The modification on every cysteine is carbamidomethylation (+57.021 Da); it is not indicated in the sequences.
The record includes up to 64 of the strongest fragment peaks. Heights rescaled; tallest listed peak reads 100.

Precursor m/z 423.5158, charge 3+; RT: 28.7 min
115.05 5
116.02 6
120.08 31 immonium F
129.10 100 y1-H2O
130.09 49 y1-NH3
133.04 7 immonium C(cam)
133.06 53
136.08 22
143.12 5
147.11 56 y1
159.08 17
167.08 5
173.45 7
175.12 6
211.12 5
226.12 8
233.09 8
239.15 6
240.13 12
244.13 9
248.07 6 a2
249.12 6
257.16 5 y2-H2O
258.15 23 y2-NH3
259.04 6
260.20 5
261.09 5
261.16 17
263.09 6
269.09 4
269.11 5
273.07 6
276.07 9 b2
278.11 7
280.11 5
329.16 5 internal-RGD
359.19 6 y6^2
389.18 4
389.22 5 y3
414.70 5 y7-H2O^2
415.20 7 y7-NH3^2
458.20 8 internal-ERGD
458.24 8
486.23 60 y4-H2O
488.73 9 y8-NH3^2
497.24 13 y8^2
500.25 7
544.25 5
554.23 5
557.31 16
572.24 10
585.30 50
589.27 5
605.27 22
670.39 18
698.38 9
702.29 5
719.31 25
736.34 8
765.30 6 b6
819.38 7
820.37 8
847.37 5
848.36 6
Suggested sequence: DCFERGDNQK
Probability: 99%
PTMs: only the fixed ones | Elemental formula: C50H77N17O20S | Monoisotopic mass: 1267.5251 Da | Protein: Beta-eliminating lyase (tnaA, D5RF17) | Precursor neutral mass: 1267.526 Da

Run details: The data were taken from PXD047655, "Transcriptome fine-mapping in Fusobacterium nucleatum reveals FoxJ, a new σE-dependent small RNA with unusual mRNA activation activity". Source organism: Fusobacterium nucleatum subsp. nucleatum ATCC 23726. Sample conditions: strain: ATCC 23726; material: cells; genome: NZ_CP028109.1. Digestion: trypsin. The peptide ions were fragmented by HCD; the mass spectrometer was Orbitrap Fusion.